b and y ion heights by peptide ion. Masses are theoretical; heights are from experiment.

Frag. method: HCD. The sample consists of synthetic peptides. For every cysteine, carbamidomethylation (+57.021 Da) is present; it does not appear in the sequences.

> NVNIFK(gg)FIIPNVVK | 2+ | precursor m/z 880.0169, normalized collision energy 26
(147.113 0.04)(y1) (214.119 0.20)(b2) (246.181 0.08)(y2) (328.162 0.28)(b3) (345.250 0.02)(y3) (441.246 0.28)(b4)
(459.293 0.02)(y4) (556.345 1.00)(y5) (586.364 0.02)(y9++) (588.314 0.10)(b5) (659.898 0.10)(y10++) (669.429 0.33)(y6)
(716.440 0.07)(y11++) (757.430 0.02)(b12++) (773.461 0.32)(y12++) (782.513 0.20)(y7) (822.995 0.19)(y13++) (830.452 0.16)(b6)
(929.582 0.41)(y8) (977.520 0.07)(b7) (1090.604 0.14)(b8) (1171.720 0.20)(y9) (1203.688 0.28)(b9) (1300.741 0.01)(b10)
(1318.788 0.32)(y10) (1431.872 0.07)(y11) (1513.853 0.03)(b12) (1545.915 0.06)(y12) (1612.921 0.01)(b13)

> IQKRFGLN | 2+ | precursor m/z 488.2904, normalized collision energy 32
(133.061 0.34)(y1) (242.150 0.19)(b2) (246.145 0.04)(y2) (365.722 0.06)(b6++) (367.719 0.05)(y6++) (422.264 0.09)(b7++)
(431.748 0.31)(y7++) (526.346 0.07)(b4) (606.336 0.23)(y5) (730.436 0.26)(b6) (734.431 1.00)(y6) (843.520 0.18)(b7)
(862.489 0.46)(y7)

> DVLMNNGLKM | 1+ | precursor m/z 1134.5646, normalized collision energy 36
(215.103 0.75)(b2) (278.153 0.55)(y2) (328.187 1.00)(b3) (391.237 0.05)(y3) (448.259 0.21)(y4) (459.227 0.16)(b4)
(562.302 0.31)(y5) (573.270 0.09)(b5) (676.345 0.33)(y6) (687.313 0.10)(b6) (744.334 0.36)(b7) (807.385 0.23)(y7)
(857.419 0.04)(b8) (920.469 0.12)(y8) (1019.538 0.04)(y9)

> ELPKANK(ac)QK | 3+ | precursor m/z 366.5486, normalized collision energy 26
(147.113 0.04)(y1) (243.134 0.02)(b2) (275.171 0.02)(y2) (280.164 0.06)(y4++) (379.730 0.16)(y6++) (428.256 1.00)(y7++)
(445.277 0.05)(y3) (559.320 0.04)(y4) (630.357 0.32)(y5) (758.452 0.11)(y6)

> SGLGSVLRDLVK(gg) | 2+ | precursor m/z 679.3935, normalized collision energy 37
(145.061 0.07)(b2) (258.145 0.11)(b3) (261.156 0.87)(y1) (315.166 0.06)(b4) (360.224 0.22)(y2) (402.198 0.03)(b5)
(443.243 0.03)(b9++) (501.267 0.02)(b6) (744.436 0.20)(y5) (770.452 0.05)(b8) (857.520 0.51)(y6) (885.479 0.40)(b9)
(956.589 0.31)(y7) (998.563 0.37)(b10) (1043.621 0.47)(y8) (1097.631 0.51)(b11) (1100.642 1.00)(y9) (1213.726 0.02)(y10)

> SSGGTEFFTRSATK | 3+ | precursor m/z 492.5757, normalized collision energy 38
(147.113 0.50)(y1) (175.071 0.46)(b2) (248.160 0.26)(y2) (319.198 0.05)(y3) (406.230 0.17)(y4) (479.261 0.16)(y8++)
(543.783 0.18)(y9++) (562.331 0.10)(y5) (594.306 0.07)(y10++) (622.817 0.09)(y11++) (651.328 0.25)(y12++) (663.378 0.35)(y6)
(810.447 0.88)(y7) (957.515 1.00)(y8) (1086.558 0.33)(y9)

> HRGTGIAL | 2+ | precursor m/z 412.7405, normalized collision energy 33
(132.102 0.73)(y1) (203.139 0.46)(y2) (226.622 0.02)(b4++) (255.133 0.26)(b5++) (294.167 0.11)(b2) (311.675 0.32)(b6++)
(347.193 0.17)(b7++) (452.236 0.02)(b4) (509.258 1.00)(b5) (622.342 0.88)(b6) (687.415 0.04)(y7) (693.379 0.39)(b7)

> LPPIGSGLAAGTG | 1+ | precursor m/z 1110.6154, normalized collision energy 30
(211.144 0.16)(b2) (308.197 0.54)(b3) (622.356 0.34)(b7) (735.440 0.35)(b8) (806.477 0.55)(b9) (877.514 0.39)(b10)
(900.479 0.26)(y11) (934.536 0.13)(b11) (997.531 1.00)(y12)

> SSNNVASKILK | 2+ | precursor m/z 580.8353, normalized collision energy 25
(147.113 0.34)(y1) (175.071 0.10)(b2) (260.197 0.21)(y2) (289.114 0.04)(b3) (373.281 0.08)(y3) (394.698 0.01)(b8++)
(403.157 0.22)(b4) (436.782 0.04)(y8++) (451.241 0.03)(b9++) (493.803 0.50)(y9++) (501.376 0.04)(y4) (502.226 0.35)(b5)
(507.783 0.03)(b10++) (537.319 0.18)(y10++) (573.263 0.05)(b6) (588.408 0.18)(y5) (659.445 1.00)(y6) (758.513 0.24)(y7)
(788.390 0.06)(b8) (872.556 0.19)(y8) (901.474 0.23)(b9) (986.599 0.11)(y9) (1014.558 0.25)(b10)

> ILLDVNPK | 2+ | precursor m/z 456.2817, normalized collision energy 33
(147.113 0.18)(y1) (227.175 0.31)(b2) (244.166 0.72)(y2) (343.198 0.04)(y6++) (358.208 0.21)(y3) (457.277 0.35)(y4)
(572.304 0.36)(y5) (685.388 1.00)(y6) (798.472 0.35)(y7)

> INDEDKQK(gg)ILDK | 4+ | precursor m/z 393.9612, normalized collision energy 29
(147.113 0.55)(y1) (188.116 0.01)(y3++) (228.134 0.10)(b2) (262.140 0.73)(y2) (343.161 0.06)(b3) (365.727 0.02)(y5++)
(375.224 1.00)(y3) (476.244 0.02)(b11+++) (488.308 0.36)(y4) (493.803 0.10)(y7++) (551.317 0.17)(y8++) (615.838 0.07)(y9++)
(673.352 0.24)(y10++) (730.446 0.08)(y5) (843.384 0.02)(b7) (858.504 0.04)(y6)

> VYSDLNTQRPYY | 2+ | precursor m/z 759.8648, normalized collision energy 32
(182.081 0.07)(y1) (263.139 0.49)(b2) (345.145 0.08)(y2) (350.171 0.07)(b3) (442.197 0.25)(y3) (465.198 0.10)(b4)
(598.298 0.29)(y4) (692.325 0.04)(b6) (726.357 0.27)(y5) (827.405 0.49)(y6) (941.448 0.90)(y7) (1054.532 0.52)(y8)
(1077.532 0.20)(b9) (1169.559 0.29)(y9) (1256.591 1.00)(y10) (1419.654 0.08)(y11)

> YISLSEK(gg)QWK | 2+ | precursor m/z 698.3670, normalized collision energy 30
(147.113 0.12)(y1) (277.155 0.22)(b2) (333.192 0.06)(y2) (364.187 0.13)(b3) (460.235 0.06)(y6++) (461.251 0.06)(y3)
(560.293 0.12)(y8++) (616.835 0.06)(y9++) (703.389 0.09)(y4) (832.431 0.11)(y5) (919.463 0.42)(y6) (1032.547 0.17)(y7)
(1119.579 1.00)(y8) (1232.663 0.04)(y9)